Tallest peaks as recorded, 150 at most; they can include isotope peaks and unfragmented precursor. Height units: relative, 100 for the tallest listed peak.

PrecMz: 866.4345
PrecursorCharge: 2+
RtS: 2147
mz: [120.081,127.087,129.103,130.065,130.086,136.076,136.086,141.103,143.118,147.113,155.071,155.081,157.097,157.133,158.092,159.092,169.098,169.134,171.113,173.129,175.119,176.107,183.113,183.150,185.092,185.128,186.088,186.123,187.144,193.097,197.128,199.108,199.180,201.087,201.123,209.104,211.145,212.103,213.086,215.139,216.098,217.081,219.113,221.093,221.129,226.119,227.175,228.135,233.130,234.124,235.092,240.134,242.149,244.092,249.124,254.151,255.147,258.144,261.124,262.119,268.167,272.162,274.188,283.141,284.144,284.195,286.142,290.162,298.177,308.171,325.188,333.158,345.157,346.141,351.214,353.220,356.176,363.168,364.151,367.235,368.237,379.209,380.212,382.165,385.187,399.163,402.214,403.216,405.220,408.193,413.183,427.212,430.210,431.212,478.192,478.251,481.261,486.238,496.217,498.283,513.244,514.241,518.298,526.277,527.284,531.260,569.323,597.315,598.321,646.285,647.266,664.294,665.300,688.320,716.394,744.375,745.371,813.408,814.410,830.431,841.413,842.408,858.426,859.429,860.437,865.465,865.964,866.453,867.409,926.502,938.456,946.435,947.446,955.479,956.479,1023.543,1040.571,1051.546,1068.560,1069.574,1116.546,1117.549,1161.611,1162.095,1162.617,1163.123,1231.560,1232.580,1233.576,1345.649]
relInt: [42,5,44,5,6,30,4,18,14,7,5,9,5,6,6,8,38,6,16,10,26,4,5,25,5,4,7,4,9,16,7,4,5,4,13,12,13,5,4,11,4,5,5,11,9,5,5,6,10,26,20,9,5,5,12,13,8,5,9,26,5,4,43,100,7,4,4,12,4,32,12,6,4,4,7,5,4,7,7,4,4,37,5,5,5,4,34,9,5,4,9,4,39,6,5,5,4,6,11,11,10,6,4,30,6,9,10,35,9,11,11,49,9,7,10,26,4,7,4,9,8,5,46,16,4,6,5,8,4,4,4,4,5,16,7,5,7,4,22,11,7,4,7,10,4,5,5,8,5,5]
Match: GLHAFAFNPIPANFTD
Match probability: 0.99
Modifications: none
Monoisotopic mass: 1730.8417 Da
Error: +7.4 ppm
Intensity explained: 43%
Bonds covered: 10 of 15
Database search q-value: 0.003
Taxon: Nitrospira moscoviensis
Termini: one end was not made by the enzyme
Peaks accounted for: {"120.081": "imm(F)", "143.118": "a2", "171.113": "b2", "217.081": "y2-H2O", "235.092": "y2", "283.141": "internal PAN", "284.144": "internal PAN 13C", "290.162": "b3-H2O", "308.171": "b3", "325.188": "internal NPI", "333.158": "internal AFN", "345.157": "internal NFT-H2O", "351.214": "a4", "363.168": "internal NFT", "364.151": "y3-H2O", "379.209": "b4", "380.212": "b4 13C", "382.165": "y3", "427.212": "internal HAFA", "430.210": "internal AFNP", "431.212": "internal AFNP 13C", "478.192": "y4-H2O", "498.283": "a5", "526.277": "b5", "527.284": "b5 13C", "531.260": "internal PANFT", "569.323": "a6", "597.315": "b6", "598.321": "b6 13C", "646.285": "y6-H2O", "647.266": "y6-NH3", "664.294": "y6", "665.300": "y6 13C", "830.431": "a8", "858.426": "b8", "859.429": "b8 13C", "860.437": "b8 13C2", "938.456": "b9-NH3", "955.479": "b9", "956.479": "b9 13C", "1040.571": "a10", "1068.560": "b10"}

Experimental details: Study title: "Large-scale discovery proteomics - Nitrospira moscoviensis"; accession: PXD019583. Sample origin: Nitrospira moscoviensis. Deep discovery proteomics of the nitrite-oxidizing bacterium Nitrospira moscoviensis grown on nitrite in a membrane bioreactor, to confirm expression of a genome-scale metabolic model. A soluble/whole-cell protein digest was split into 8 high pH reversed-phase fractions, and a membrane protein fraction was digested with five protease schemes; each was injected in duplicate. Recorded for this sample: strain: M-1; genome: NZ_CP011801.1; material: cells; medium: NOB mineral salts medium with nitrite; setting: membrane bioreactor, steady state; extract: membrane protein fraction (DDM solubilised). Cleavage enzyme: trypsin. Data acquired on Q Exactive.